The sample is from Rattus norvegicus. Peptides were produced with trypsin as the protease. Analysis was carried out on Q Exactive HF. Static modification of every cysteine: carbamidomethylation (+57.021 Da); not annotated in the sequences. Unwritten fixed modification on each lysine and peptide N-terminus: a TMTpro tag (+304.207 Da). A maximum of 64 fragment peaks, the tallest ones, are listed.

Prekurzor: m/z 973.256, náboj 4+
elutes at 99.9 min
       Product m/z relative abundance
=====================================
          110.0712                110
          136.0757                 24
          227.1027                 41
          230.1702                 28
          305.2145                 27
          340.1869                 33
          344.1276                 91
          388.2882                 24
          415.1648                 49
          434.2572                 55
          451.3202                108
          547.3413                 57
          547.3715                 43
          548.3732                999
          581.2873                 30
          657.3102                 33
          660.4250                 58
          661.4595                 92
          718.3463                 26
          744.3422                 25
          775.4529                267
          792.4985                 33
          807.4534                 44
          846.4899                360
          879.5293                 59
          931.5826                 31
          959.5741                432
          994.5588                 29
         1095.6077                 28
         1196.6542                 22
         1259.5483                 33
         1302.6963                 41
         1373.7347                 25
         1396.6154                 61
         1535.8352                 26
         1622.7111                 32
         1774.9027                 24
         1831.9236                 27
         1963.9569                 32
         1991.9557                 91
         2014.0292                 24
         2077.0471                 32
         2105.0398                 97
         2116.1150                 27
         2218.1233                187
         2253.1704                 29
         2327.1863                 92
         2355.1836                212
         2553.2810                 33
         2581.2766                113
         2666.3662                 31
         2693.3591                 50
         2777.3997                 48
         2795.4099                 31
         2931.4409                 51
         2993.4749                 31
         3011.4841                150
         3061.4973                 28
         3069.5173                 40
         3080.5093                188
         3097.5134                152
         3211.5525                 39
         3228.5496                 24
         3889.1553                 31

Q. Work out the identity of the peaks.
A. 451.32 (y1); 548.37 (y2); 661.46 (y3); 792.50 (y4); 879.53 (y5); 994.56 (y6); 1095.61 (y7); 1196.65 (y8); 1535.84 (y11); 2116.12 (y16); 2253.17 (y17); 2931.44 (y23); 434.26 (b1); 547.34 (b2); 660.43 (b3); 775.45 (b4); 846.49 (b5); 959.57 (b6); 1302.70 (b9); 1373.73 (b10); 1774.90 (b13); 1831.92 (b14); 1991.96 (b15); 2105.04 (b16); 2218.12 (b17); 2355.18 (b18); 2581.28 (b20); 2795.41 (b22); 3011.48 (b24); 2777.40 (b22-H2O); 2993.47 (b24-H2O); 3080.51 (b25-H2O); 3211.55 (b26-H2O); 931.58 (a6); 1963.96 (a15); 2077.05 (a16); 2327.19 (a18); 2553.28 (a20); 227.10 (int PE); 340.19 (int PEL); 344.13 (int PMD); 415.16 (int PMDA); 657.31 (int PELTTD); 110.07 (imm(H)); 136.08 (imm(Y)); 305.21 (tag ion)

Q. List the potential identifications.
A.
1. ELLDALPMDAYTHGCILHPELTTDSMIPK [99%]

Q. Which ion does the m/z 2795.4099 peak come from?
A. mz=2795.4099; ion=b22; description=the first 22 residues (ELLDALPMDAYTHGCILHPELT), charge 1+

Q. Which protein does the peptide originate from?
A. Ganglioside-induced differentiation-associated protein 1-like 1 (Gdap1l1, B4F774), residues 158 to 186.